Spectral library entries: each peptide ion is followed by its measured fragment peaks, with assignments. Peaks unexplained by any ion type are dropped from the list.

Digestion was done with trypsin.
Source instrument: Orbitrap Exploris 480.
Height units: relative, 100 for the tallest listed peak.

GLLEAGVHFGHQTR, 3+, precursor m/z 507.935
110.071  37 (imm(H))
120.081  27 (imm(F))
143.118  34 (a2)
175.119  28 (y1)
615.312  100 (b12-NH3(2+))
745.372  34 (y6)
882.433  51 (y7)
1109.559  27 (y10)
1238.599  17 (y11)
1351.684  42 (y12)
ID confidence: high